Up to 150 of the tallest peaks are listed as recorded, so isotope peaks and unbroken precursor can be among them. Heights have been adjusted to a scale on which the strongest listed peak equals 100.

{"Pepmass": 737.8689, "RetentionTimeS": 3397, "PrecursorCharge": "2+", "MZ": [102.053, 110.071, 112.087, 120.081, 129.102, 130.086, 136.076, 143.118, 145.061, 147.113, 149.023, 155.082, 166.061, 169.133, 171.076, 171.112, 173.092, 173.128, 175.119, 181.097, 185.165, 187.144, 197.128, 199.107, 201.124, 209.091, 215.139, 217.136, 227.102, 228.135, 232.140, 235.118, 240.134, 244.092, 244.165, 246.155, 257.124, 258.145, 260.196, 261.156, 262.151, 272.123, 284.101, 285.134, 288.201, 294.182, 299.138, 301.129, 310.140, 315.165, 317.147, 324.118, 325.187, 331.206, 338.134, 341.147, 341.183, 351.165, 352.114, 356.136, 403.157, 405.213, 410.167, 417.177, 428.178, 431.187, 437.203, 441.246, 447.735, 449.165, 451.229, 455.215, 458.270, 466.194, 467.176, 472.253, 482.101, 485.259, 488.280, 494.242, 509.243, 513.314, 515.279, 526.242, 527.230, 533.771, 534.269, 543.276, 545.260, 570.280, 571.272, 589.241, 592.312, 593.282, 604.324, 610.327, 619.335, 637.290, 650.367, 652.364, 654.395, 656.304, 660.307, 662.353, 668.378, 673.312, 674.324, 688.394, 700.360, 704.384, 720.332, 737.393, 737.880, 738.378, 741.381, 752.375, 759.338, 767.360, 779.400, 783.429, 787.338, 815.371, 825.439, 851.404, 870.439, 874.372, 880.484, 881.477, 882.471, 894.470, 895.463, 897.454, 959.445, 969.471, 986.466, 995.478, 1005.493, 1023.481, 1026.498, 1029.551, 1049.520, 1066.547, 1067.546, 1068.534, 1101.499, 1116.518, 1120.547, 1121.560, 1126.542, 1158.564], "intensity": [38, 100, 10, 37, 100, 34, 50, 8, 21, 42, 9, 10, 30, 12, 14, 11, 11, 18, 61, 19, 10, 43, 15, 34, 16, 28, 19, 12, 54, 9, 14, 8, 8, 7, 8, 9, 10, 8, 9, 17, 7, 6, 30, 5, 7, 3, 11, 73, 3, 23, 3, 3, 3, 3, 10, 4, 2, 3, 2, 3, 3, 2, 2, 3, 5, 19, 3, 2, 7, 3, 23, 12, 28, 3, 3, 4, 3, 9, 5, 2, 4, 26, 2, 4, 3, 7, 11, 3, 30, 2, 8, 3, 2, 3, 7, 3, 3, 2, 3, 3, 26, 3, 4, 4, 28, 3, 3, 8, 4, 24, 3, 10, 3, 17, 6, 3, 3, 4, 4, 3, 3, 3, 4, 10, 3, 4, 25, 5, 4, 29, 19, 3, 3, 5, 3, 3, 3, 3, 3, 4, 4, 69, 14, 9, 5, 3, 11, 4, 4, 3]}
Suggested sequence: SGATEFGHSLNLNK [very high]
PTMs: none; Elemental formula: C63H99N19O22; Calculated monoisotopic mass: 1473.7212 Da; Precursor error: +1.4 ppm; Intensity explained: 22%; Cleavages seen: 9 of 13; Protein match: Putative growth hormone inducible transmembrane protein (G4VKQ6); Position in protein: 61-74; Organism: Schistosoma mansoni; Observed mass: 1473.723 Da; Order not shown by the fragments: S1-G2, A3-T4, F6-H8
Annotation:
110.071: immonium H
129.102: y1-H2O
147.113: y1
120.081: immonium F
130.086: y1-NH3
145.061: b2
261.156: y2
299.138: b4-H2O
688.394: y6
428.178: b5-H2O
488.280: y4
1101.499: b11
874.372: b9
1029.551: y9
317.147: b4
787.338: b8
759.338: a8
656.304: b13-NH3²⁺
515.279: y9²⁺

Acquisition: Taxon: Schistosoma mansoni. Sample conditions: material: male posterior third (back end); time: adult, 45 days after mouse infection; sex: male. Peptides were produced with trypsin as the protease.